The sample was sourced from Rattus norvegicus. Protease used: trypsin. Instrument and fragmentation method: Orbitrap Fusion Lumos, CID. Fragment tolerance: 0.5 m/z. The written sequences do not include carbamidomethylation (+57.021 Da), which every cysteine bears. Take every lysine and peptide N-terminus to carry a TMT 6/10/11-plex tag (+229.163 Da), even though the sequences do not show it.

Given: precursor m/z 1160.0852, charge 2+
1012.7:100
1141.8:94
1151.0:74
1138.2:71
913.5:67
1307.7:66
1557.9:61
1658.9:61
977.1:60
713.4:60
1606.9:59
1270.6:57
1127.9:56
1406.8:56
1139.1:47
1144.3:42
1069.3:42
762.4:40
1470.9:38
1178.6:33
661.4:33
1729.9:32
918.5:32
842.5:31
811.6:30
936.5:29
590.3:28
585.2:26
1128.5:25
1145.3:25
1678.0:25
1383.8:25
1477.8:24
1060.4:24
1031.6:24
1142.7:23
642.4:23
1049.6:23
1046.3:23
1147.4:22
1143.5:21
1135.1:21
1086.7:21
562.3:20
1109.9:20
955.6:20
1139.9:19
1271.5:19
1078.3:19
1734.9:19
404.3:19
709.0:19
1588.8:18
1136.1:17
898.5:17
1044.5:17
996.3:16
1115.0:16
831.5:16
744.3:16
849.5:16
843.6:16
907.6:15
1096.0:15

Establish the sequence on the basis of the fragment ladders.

A precursor at m/z 1160.0852 with charge 2+ means a neutral mass of 2318.156 Da.

From a start of water plus a proton (19.018), the y ions read from the C-terminal end:
y? 642.4: +623.4 = residues not identified by this step
y? 713.4: +71.0 = A
y? 842.5: +129.1 = E
y? 913.5: +71.0 = A
y? 1012.7: +99.2 = V
y? 1141.8: +129.1 = E
y? 1270.6: +128.8 = E
y? 1383.8: +113.2 = L/I
y? 1470.9: +87.1 = S
y? 1557.9: +87.0 = S
y? 1658.9: +101.0 = T
y? 1729.9: +71.0 = A
Step from the final y ion to the whole peptide (MH+): 589.3 = residues not identified by this step

b-ion series, N-terminus onward, starting at 1.007 (a proton):
b2 404.3: +403.3 = a gap consistent with S + S, after taking off the terminal +229.16
b3 590.3: +186.0 = W
b4 661.4: +71.1 = A
b5 762.4: +101.0 = T
b6 849.5: +87.1 = S
b7 936.5: +87.0 = S
b8 1049.6: +113.1 = L/I
b9 1178.6: +129.0 = E
b10 1307.7: +129.1 = E
b11 1406.8: +99.1 = V
b12 1477.8: +71.0 = A
b13 1606.9: +129.1 = E
b14 1678.0: +71.1 = A
b15 1734.9: +56.9 = G
From the last b ion to the whole peptide (MH+ - H2O): 566.3 = residues not identified by this step

Sequence with mass gaps: [403.3]WATSSLEEVAEAG[566.3]. I and L are not distinguished.

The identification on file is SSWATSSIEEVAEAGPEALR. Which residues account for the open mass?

[+229.1629]-SS accounts for the 403.3 gap (calc. 403.227).
PEALR accounts for the 566.3 gap (calc. 566.318).
Whole peptide: calculated 2318.159 Da, measured 2318.156.

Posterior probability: 99%
Matched peaks: 404.3 b2, 562.3 a3 or y11-H2O++, 590.3 b3, 642.4 y6, 661.4 b4, 713.4 y7, 762.4 b5, 831.5 b6-H2O, 842.5 y8, 843.6 y8 M+1, 849.5 b6, 913.5 y9, 918.5 b7-H2O, 936.5 b7, 1012.7 y10, 1031.6 b8-H2O, 1049.6 b8, 1141.8 y11, 1142.7 y11 M+1, 1151.0 p-H2O++, 1178.6 b9, 1270.6 y12, 1271.5 y12 M+1, 1307.7 b10, 1383.8 y13, 1406.8 b11, 1470.9 y14, 1477.8 b12, 1557.9 y15, 1588.8 b13-H2O, 1606.9 b13, 1658.9 y16, 1678.0 b14, 1729.9 y17, 1734.9 b15